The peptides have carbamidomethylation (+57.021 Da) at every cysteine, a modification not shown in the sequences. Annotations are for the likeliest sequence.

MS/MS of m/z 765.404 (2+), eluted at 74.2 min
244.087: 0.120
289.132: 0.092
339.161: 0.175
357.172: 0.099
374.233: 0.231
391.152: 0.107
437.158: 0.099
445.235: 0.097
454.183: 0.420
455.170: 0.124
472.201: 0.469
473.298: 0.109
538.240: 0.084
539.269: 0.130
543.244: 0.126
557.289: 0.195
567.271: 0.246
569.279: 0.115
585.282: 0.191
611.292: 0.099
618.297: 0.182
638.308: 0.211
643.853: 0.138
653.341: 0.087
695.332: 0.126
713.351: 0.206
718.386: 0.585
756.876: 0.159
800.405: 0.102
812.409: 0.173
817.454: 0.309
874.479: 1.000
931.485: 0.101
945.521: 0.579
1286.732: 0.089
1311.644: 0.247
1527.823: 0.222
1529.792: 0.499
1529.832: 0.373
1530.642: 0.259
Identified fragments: 244.087 b2, 339.161 b3-H2O, 357.172 b3, 374.233 y3, 454.183 b4-H2O, 455.170 b4-NH3, 472.201 b4, 473.298 y4, 557.289 a5, 567.271 b5-H2O, 585.282 b5, 638.308 b6-H2O, 643.853 y12++, 695.332 b7-H2O, 713.351 b7, 718.386 y6, 756.876 prec-NH3++, 812.409 b8, 817.454 y7, 874.479 y8, 945.521 y9, 1286.732 y12, 1529.792 prec
Ranking:
1) ENLDIAGVMNVLNK (confident)
Theoretical neutral mass: 1528.7919 Da
Share of listed intensity explained: 72%
Bonds covered: 9 of 13
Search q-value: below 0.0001
Observed mass: 1528.793 Da
Order not fixed by the main ion series: E1-N2, M9-N10, L12-K14

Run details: Proteolysis was carried out with trypsin.